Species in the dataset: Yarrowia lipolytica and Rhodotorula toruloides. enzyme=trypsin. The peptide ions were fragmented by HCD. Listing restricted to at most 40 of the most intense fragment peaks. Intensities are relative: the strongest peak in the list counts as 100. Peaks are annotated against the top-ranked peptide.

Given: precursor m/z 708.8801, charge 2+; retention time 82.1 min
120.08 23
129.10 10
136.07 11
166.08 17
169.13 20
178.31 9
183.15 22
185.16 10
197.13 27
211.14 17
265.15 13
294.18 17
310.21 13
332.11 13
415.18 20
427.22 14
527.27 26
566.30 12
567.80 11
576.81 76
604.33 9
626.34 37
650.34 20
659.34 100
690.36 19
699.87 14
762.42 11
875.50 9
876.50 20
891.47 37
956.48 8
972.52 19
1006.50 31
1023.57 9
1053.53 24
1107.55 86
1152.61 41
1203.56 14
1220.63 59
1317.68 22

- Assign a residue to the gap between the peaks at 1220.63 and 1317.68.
  gap=97.05; residue=proline (P); residue mass=97.05

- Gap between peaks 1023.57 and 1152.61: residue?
  The two peaks differ by 129.04; this matches glutamate (E), residue mass 129.04.

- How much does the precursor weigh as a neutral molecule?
  1415.746 Da, found by subtracting 1.00728 from the m/z and multiplying the difference by 2.

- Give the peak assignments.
  120.08	imm(F)
166.08	y1+
169.13	a2+
183.15	internal PL-CO
197.13	b2+
211.14	internal PL
265.15	y2+
310.21	b3+
567.80	b10-H2O++
576.81	b10++
604.33	y5+
626.34	b11++
650.34	y11-H2O++
659.34	y11++
699.87	precursor-H2O++
891.47	y7+
1006.50	y8+
1023.57	b9+
1107.55	y9+
1152.61	b10+
1220.63	y10+
1317.68	y11+

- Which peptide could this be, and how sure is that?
  VPLTDMRPIEVF, probability 0.99

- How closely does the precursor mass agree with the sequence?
  Theory gives m/z 708.8814; the error is then -1.9 ppm.

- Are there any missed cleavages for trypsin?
  None.

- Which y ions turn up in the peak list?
  y1, y2, y5, y7, y8, y9, y10 and y11.

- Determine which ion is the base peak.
  The annotation at m/z 659.34 is y11++, which stands for the last 11 residues (PLTDMRPIEVF), charge 2+.